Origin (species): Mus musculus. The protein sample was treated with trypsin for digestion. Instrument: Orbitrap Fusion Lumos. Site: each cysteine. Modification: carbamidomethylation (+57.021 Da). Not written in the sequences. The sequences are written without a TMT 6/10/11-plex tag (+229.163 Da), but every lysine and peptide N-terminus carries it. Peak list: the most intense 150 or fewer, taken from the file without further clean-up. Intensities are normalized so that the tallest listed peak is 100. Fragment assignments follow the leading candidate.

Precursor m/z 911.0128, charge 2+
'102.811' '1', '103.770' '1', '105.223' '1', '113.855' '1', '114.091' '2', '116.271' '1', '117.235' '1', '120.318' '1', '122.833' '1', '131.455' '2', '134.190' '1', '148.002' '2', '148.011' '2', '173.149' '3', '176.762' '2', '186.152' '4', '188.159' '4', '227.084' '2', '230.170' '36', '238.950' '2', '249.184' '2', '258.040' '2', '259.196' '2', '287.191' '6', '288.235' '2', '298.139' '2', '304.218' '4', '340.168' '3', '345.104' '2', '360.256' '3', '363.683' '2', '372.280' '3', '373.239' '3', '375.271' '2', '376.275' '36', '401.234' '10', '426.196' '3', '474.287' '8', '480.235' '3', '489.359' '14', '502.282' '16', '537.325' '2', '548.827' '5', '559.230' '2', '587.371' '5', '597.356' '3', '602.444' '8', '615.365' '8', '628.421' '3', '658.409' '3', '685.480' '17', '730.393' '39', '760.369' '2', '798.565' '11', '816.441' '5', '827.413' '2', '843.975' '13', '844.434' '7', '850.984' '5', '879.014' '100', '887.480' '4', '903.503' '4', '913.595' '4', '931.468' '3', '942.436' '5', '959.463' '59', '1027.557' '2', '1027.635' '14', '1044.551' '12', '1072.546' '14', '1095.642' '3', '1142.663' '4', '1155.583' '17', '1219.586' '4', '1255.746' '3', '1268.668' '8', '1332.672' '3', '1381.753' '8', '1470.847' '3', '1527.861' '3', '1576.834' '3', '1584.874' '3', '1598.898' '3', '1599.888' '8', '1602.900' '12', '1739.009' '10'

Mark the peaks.
376.275 = y1, 489.359 = y2, 602.444 = y3, 287.191 = b1, 401.234 = b2, 502.282 = b3, 615.365 = b4, 730.393 = b5, 844.434 = b6, 959.463 = b7, 1072.546 = b8, 1219.586 = b9, 1332.672 = b10, 685.480 = y4-CH4SO, 798.565 = y5-CH4SO, 913.595 = y6-CH4SO, 1027.635 = y7-CH4SO, 1142.663 = y8-CH4SO, 1255.746 = y9-CH4SO, 597.356 = b4-H2O, 827.413 = b6-NH3, 942.436 = b7-NH3, 1155.583 = b9-CH4SO, 1268.668 = b10-CH4SO, 1381.753 = b11-CH4SO, 259.196 = a1, 373.239 = a2, 474.287 = a3, 587.371 = a4, 816.441 = a6, 931.468 = a7, 1044.551 = a8, 879.014 = prec-CH4SO 2+, 345.104 = internal DND, 230.170 = tag ion

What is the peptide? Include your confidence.
GNTLDNDIM[Oxidation]LIK - 99%

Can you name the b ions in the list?
b1, b2, b3, b4, b5, b6, b7, b8, b9 and b10.

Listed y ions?
y1, y2 and y3.